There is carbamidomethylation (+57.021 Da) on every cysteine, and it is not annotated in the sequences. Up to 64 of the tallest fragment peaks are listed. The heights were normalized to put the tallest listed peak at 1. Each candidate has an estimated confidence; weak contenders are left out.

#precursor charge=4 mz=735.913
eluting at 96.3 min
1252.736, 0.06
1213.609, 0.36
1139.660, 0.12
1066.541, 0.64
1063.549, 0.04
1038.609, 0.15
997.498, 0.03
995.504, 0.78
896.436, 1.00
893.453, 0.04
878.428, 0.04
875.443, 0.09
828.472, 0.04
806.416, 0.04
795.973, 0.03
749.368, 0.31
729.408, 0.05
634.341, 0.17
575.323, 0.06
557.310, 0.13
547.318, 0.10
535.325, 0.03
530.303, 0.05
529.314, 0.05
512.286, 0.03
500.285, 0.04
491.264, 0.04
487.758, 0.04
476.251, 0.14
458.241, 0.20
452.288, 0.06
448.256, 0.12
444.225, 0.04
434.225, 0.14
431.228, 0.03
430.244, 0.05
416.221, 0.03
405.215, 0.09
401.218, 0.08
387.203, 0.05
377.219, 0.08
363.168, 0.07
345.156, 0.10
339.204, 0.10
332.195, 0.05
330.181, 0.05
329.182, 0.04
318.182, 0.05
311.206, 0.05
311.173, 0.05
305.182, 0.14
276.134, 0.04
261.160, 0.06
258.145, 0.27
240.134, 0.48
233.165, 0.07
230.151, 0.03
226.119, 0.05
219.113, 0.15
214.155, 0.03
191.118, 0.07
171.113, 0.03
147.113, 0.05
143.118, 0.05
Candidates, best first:
1. QNHVVDISVAVSTPAGLITPIVFNAHIK (90%)
Modifications: none | Theoretical neutral mass: 2939.6233 Da | Share of listed intensity explained: 10% | Species: Bos taurus | Neutral mass: 2939.623 Da | Order taken from the database: Q1-I7, V9-A10, V11-T13, P14-L17, P20-I21, F23-I27
Ions assigned: y9 at 1038.609; y10 at 1139.660; b8-H2O at 875.443; y11 at 1252.736; y1 at 147.113; y6 at 729.408; b8 at 893.453; b10 at 1063.549; y7 at 828.472; b7 at 806.416; b9-H2O^2+ at 487.758; y15^2+ at 795.973
Probably co-isolated: GSIFAVFDSIESAK, charge 2, m/z 735.88; its peaks: b3 at 258.145; y3 at 305.182; b4 at 405.215; y4 at 434.225; b5 at 476.251; b6 at 575.323; y6 at 634.341; y7 at 749.368; y8 at 896.436; y9 at 995.504; y10 at 1066.541; y11 at 1213.609

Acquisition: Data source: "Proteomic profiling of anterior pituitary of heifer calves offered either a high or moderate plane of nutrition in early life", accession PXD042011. This sample is of Bos taurus origin. The protease here was trypsin. Mass spectrometer Q Exactive HF, fragmentation HCD.